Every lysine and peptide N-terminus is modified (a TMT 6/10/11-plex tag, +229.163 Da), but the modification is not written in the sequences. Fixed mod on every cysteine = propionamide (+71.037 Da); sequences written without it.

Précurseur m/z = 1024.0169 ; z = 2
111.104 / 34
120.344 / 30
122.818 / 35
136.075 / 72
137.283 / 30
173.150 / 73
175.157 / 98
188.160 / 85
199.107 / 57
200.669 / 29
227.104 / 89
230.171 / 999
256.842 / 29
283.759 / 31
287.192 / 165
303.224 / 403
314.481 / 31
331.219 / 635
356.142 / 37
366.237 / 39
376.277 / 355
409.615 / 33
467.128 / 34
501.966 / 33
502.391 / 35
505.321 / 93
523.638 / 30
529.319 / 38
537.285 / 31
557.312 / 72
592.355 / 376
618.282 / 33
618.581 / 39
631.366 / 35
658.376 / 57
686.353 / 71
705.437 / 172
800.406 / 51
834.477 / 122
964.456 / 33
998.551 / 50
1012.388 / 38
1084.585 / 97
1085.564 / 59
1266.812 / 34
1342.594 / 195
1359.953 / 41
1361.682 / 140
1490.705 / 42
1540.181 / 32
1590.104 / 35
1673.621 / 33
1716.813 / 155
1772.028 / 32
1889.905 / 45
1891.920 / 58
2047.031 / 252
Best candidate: TPEEGGYSYEISEK
P(correct): 0.99
PTMs: only the fixed ones
Chemical formula: C85[13C]8H141N17[15N]2O32
Error: -0.3 ppm
Explained intensity: 74%
Backbone bonds with an ion: 10 of 13
Taxon: Mus musculus
Precursor neutral mass: 2046.019 Da
Residues the ladder does not order: P2-E3, S8-Y9
Peak assignments: 376.277 = y1+ +K, 505.321 = y2+ +E, 592.355 = y3+ +S, 705.437 = y4+ +I, 834.477 = y5+ +E, 1084.585 = y7+ +SY, 1361.682 = y10+ +GGY, 1490.705 = y11+ +E, 1716.813 = y13+ +PE, 331.219 = b1+ +T, 557.312 = b3+ +PE, 686.353 = b4+ +E, 800.406 = b6+ +GG, 1342.594 = b10+, 303.224 = a1+, 529.319 = a3+, 2047.031 = p+, 199.107 = internal PE-CO, 227.104 = internal PE, 136.075 = imm(Y), 230.171 = tag ion

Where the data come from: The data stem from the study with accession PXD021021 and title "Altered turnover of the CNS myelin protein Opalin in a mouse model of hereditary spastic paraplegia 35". Sample: Mus musculus. Experimental condition: material: brain myelin; mixed conditions: wild type and FA2H knockout at 6, 13 and 17 months. Protease used: trypsin. The instrument was LTQ Orbitrap Velos. Fragments with a clear isotope pattern were recalculated as singly charged ions.